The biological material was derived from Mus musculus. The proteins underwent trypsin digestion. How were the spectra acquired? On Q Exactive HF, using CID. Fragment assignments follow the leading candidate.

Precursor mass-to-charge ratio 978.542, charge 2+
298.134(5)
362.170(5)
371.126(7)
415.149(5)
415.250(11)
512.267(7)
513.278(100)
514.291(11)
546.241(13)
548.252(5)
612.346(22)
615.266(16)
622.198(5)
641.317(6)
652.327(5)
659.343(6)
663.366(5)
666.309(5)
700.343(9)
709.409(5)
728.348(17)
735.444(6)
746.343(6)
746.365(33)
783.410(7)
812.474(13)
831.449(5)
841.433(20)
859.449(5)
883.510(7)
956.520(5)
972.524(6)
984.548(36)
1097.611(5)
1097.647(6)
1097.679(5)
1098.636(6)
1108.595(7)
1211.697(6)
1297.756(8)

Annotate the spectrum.
y5 (513.278), b5 (546.241), y6 (612.346), b6-H2O (641.317), b7-H2O (728.348), b7 (746.365), y8 (812.474), a8 (831.449), b8-H2O (841.433), b8 (859.449), y9 (883.510), b9 (972.524), y10 (984.548), y11 (1097.647), y13 (1297.756)

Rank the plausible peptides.
ISETDLSLLTATVVPPSGR [secure]

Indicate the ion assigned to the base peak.
m/z 513.278 is labelled y5, which refers to the last 5 residues (PPSGR), charge 1+.

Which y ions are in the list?
y5, y6, y8, y9, y10, y11 and y13.